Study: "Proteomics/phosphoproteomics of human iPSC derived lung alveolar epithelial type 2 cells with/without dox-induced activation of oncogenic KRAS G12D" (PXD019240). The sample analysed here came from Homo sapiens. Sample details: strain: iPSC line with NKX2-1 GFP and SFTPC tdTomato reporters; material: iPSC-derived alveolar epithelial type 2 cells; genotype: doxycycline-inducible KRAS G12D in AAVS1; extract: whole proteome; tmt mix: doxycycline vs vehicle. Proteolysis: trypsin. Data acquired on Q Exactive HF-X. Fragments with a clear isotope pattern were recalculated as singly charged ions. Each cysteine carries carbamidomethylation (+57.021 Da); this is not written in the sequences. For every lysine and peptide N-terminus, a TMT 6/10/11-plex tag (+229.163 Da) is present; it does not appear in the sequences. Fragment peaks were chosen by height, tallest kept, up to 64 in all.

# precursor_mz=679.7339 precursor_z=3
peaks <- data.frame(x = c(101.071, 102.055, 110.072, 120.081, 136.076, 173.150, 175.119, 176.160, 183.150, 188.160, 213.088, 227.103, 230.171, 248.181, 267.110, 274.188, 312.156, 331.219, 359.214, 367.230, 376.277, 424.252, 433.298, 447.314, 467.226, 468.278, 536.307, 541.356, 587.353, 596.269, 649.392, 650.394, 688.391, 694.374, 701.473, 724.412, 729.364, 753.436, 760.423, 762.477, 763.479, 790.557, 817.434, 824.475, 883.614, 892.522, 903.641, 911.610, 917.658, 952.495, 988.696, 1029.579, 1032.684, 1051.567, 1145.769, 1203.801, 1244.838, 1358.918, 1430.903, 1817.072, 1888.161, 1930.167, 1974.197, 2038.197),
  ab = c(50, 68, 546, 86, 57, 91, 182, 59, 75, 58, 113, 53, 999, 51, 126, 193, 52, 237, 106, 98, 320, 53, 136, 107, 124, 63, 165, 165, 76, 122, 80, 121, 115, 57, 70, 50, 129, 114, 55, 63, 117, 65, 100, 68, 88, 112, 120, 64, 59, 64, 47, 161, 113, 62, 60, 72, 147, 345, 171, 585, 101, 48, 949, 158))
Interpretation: EM[Oxidation]TADVIELKGK (confident)
Mods: oxidation on M2 | Formula: C81[13C]12H160N17[15N]3O27S | Error: +0.1 ppm | Bond coverage: 9 of 11 | From protein: Isoleucine--tRNA ligase, mitochondrial (IARS2, Q9NSE4) | Species: Homo sapiens | Residues the ladder does not order: M2-T3, A4-D5
Ion assignments: 102.055 -> E immonium; 230.171 -> tag ion; 331.219 -> a1+; 359.214 -> b1+; 376.277 -> y1+; 433.298 -> y2+; 729.364 -> b5-CH4SO+; 790.557 -> y3+; 903.641 -> y4+; 1032.684 -> y5+; 1145.769 -> y6+; 1244.838 -> y7+; 1430.903 -> y9+